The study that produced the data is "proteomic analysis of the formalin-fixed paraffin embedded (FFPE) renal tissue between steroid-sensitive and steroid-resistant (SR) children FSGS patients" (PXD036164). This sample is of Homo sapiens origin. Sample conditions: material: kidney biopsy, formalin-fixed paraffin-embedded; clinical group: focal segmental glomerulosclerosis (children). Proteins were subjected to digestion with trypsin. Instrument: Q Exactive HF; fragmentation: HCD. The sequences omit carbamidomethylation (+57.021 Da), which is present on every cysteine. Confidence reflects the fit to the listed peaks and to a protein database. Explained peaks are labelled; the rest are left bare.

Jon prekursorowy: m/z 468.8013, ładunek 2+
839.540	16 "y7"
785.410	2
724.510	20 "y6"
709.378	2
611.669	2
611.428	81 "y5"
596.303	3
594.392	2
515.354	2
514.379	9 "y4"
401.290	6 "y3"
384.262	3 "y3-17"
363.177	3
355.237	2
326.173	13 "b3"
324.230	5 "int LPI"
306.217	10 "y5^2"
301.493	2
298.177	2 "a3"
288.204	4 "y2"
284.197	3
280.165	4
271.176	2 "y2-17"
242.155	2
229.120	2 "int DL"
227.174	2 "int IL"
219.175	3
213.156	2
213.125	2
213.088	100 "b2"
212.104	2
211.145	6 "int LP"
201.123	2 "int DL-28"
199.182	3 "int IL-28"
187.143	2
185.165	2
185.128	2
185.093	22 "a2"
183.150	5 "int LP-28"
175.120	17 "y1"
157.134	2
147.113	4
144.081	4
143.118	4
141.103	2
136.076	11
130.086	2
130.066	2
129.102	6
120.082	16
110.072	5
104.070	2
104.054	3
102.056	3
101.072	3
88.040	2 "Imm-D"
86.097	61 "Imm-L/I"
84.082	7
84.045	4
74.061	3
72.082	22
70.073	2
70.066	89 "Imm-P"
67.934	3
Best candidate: PDLPILIR
Confidence in the match: 0.99
Molecular formula: C44H77N11O11
Mass error: +8.2 ppm
Protein: NADH dehydrogenase [ubiquinone] 1 alpha subcomplex subunit 2 (NDUFA2, O43678)
Organism: Homo sapiens
Precursor neutral mass: 935.588 Da
Peptide ends: one end was not made by the enzyme
Residues the ladder does not order: none